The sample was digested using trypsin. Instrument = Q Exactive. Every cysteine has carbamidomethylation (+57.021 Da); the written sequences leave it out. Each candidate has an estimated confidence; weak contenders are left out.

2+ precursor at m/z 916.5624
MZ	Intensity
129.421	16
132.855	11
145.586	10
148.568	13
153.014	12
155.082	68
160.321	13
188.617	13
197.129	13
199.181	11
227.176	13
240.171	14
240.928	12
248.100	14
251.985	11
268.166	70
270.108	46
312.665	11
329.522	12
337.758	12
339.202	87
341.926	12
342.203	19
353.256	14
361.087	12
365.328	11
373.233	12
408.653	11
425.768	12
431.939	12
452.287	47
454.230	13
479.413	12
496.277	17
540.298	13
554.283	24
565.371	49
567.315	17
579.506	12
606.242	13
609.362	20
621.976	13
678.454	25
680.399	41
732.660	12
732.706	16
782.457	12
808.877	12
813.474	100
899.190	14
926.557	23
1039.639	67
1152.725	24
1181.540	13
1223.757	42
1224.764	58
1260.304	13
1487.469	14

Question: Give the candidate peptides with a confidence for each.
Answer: ILDPGLAILLPVIDEIK
Match confidence: very strong, 99%

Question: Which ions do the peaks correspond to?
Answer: y7 at 813.47; y8 at 926.56; y9 at 1039.64; y10 at 1152.73; y11 at 1223.76; b2 at 227.18; b3 at 342.20; b5 at 496.28; b6 at 609.36; b7 at 680.40; a2 at 199.18; internal PGL at 268.17; internal DPG at 270.11; internal PGLA at 339.20; internal PGLAI at 452.29; internal PVIDE at 554.28; internal PGLAIL at 565.37; y11 iso1 at 1224.76

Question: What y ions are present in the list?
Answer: y7, y8, y9, y10 and y11.

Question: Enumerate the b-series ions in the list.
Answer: b2, b3, b5, b6 and b7.